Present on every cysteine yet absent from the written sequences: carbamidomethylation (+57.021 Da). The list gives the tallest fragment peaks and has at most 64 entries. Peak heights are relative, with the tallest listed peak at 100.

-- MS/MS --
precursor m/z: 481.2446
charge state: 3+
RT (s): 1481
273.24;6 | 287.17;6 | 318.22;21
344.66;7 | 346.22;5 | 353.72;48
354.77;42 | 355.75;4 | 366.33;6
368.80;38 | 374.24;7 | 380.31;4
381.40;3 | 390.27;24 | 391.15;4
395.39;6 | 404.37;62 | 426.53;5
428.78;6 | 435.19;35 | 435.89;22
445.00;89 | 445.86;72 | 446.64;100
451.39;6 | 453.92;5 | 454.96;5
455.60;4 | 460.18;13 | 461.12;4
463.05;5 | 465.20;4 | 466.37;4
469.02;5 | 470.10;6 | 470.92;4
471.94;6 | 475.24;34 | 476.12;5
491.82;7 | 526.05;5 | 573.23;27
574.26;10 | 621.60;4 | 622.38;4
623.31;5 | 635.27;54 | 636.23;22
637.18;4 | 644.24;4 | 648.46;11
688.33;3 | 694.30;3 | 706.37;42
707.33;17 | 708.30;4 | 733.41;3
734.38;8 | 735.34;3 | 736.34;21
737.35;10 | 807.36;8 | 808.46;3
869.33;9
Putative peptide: AKEMLYACTNIK
Certainty: 99%
Elemental formula: C62H104N16O19S2
Monoisotopic mass: 1440.7105 Da
Intensity explained: 50%
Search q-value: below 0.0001
Precursor neutral mass: 1440.712 Da
Fragment ions: 404.37: b7++ | 635.27: y5 | 353.72: y6++ | 706.37: y6 | 368.80: b6++ | 435.19: y7++ | 475.24: y4 | 573.23: b5 | 636.23: y5 13C | 736.34: b6 | 318.22: y5++ | 707.33: y6 13C | 460.18: b4 | 648.46: b11++ | 574.26: b5 13C | 737.35: b6 13C | 869.33: y7 | 807.36: b7 | 491.82: y8++ | 374.24: y3 | 476.12: y4 13C | 461.12: b4 13C | 808.46: b7 13C

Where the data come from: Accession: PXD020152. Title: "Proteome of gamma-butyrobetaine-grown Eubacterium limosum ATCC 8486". Derived from Eubacterium limosum. Sample details: strain: ATCC 8486; genome: CP019962.1; material: cells; treatment: gamma-butyrobetaine as growth substrate; dose: 50 mM; medium: defined anaerobic low salt medium. Enzyme used for proteolysis: trypsin. Instrument used: Orbitrap Fusion. The fragment scans are low resolution (about ±0.5 m/z).